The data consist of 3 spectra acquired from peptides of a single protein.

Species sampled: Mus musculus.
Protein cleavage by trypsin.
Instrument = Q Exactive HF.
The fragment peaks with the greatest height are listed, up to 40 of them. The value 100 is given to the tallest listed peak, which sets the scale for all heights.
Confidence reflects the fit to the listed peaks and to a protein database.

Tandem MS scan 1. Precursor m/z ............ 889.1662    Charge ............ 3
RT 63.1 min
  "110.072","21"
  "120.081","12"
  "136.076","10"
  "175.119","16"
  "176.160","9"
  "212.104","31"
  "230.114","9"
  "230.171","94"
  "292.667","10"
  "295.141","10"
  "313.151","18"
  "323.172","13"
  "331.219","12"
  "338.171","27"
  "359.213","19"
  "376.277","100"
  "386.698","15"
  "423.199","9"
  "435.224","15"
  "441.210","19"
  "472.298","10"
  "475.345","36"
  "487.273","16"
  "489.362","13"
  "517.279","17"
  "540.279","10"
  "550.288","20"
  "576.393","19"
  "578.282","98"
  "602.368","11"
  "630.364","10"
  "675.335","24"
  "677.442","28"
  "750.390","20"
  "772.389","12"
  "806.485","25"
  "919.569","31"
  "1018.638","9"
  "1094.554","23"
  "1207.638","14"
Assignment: (+229.16)-TSC(+57.02)PPPPQIPNTQVIETTVK(+229.16) (confidence 99%)
Fragment assignments: 376.277 (y1 +K(+229.16)), 475.345 (y2 +V), 576.393 (y3 +T), 677.442 (y4 +T), 806.485 (y5 +E), 919.569 (y6 +I), 1018.638 (y7 +V), 331.219 (b1 +(+229.16)-T), 578.282 (b3 +SC(+57.02)), 675.335 (b4 +P), 772.389 (b5 +P), 1094.554 (b8 +PPQ), 1207.638 (b9 +I), 550.288 (a3), 212.104 (internal-PN), 230.114 (internal-TQ), 295.141 (internal-PNT-H2O), 313.151 (internal-PNT), 323.172 (internal-PPQ), 441.210 (internal-PNTQ), 517.279 (internal-PPPPQ), 540.279 (internal-PNTQV), 630.364 (internal-PPPPQI), 230.171 (cleaved tag)

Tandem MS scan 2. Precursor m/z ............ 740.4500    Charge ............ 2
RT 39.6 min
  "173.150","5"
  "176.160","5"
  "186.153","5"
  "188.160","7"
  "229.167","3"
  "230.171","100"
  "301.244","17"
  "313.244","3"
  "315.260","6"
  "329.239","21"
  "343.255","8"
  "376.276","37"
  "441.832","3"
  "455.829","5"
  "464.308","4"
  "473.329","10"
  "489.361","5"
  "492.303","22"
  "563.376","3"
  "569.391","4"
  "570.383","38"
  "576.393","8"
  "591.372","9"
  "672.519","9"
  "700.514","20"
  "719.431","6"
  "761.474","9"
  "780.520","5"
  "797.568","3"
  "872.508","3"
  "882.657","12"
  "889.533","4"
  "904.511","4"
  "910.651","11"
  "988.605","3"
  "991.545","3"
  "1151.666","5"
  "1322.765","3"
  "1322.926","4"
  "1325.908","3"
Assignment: (+229.16)-VYVQGQSLK(+229.16) (confidence 99%)
Fragment assignments: 376.276 (y1 +K(+229.16)), 489.361 (y2 +L), 576.393 (y3 +S), 761.474 (y5 +GQ), 889.533 (y6 +Q), 988.605 (y7 +V), 1151.666 (y8 +Y), 329.239 (b1 +(+229.16)-V), 492.303 (b2 +Y), 591.372 (b3 +V), 719.431 (b4 +Q), 904.511 (b6 +GQ), 991.545 (b7 +S), 872.508 (y6-NH3), 301.244 (a1), 464.308 (a2), 563.376 (a3), 230.171 (cleaved tag)
Looks chimeric with: (+229.16)-LK(+229.16)PLPPK(+229.16) (2+, m/z 740.52): 473.329 (y2), 570.383 (y3), 700.514 (b2), 780.520 (y5), 797.568 (b3), 910.651 (b4)

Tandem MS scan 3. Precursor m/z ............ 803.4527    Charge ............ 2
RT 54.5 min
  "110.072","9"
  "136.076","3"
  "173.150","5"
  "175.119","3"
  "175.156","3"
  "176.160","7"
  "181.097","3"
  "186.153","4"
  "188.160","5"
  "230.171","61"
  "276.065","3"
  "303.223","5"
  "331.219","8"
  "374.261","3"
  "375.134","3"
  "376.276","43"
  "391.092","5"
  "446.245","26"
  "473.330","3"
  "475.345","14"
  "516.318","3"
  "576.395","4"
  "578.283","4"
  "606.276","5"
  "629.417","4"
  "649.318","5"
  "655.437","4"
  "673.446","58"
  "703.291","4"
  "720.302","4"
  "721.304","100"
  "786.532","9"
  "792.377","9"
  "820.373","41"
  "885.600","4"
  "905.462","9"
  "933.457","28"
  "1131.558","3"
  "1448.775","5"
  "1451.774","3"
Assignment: (+229.16)-TDC(+57.02)DVLPTVK(+229.16) (confidence 99%)
Fragment assignments: 376.276 (y1 +K(+229.16)), 475.345 (y2 +V), 576.395 (y3 +T), 673.446 (y4 +P), 786.532 (y5 +L), 885.600 (y6 +V), 331.219 (b1 +(+229.16)-T), 446.245 (b2 +D), 606.276 (b3 +C(+57.02)), 721.304 (b4 +D), 820.373 (b5 +V), 933.457 (b6 +L), 1131.558 (b8 +PT), 655.437 (y4-H2O), 703.291 (b4-H2O), 303.223 (a1), 578.283 (a3), 792.377 (a5), 905.462 (a6), 276.065 (internal-DC(+57.02)), 375.134 (internal-C(+57.02)DV), 391.092 (internal-DC(+57.02)D), 230.171 (cleaved tag)

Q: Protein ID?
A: Complement factor H (Cfh, P06909).

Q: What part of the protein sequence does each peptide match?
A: VYVQGQSLK (405-413), TSCPPPPQIPNTQVIETTVK (806-825), TDCDVLPTVK (992-1001).

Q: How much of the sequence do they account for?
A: Covered: 39 of 1234 residues = 3%.